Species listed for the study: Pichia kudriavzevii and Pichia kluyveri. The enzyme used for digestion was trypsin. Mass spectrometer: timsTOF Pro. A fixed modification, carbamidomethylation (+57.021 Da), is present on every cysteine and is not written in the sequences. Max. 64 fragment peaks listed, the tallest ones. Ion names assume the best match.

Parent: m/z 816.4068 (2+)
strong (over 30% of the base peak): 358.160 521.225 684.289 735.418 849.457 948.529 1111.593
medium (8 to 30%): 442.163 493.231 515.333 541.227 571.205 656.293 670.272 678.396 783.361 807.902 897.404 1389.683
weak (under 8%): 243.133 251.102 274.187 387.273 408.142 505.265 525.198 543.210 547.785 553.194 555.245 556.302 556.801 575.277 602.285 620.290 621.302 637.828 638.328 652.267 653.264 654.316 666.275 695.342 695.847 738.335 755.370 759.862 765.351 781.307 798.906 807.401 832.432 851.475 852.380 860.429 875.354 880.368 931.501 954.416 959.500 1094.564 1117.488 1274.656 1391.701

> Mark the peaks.
243.133 → b2
274.187 → y2
358.160 → b3
387.273 → y3
408.142 → EDY internal
442.163 → DYY internal
493.231 → a4
515.333 → y4
521.225 → b4
541.227 → DYYV internal
547.785 → y9-NH3^2+
556.302 → y9^2+
556.801 → y9^2+ 13C
571.205 → EDYY internal
637.828 → y10^2+
638.328 → y10^2+ 13C
656.293 → a5
666.275 → b5-H2O
678.396 → y5
684.289 → b5
695.342 → y11^2+
695.847 → y11^2+ 13C
735.418 → y6
759.862 → y12^2+
765.351 → b6-H2O
783.361 → b6
807.401 → parent-H2O^2+
807.902 → parent-NH3^2+
832.432 → y7-NH3
849.457 → y7
880.368 → b7-NH3
897.404 → b7
931.501 → y8-NH3
948.529 → y8
954.416 → b8
1094.564 → y9-NH3
1111.593 → y9
1117.488 → b9
1274.656 → y10
1389.683 → y11

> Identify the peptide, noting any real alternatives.
1. LEDYYVNGYQIVR: confident, 99%

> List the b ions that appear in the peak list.
b2, b3, b4, b5, b6, b7, b8 and b9.

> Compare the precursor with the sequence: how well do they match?
The error is 0.0 ppm, given a calculated m/z of 816.4068.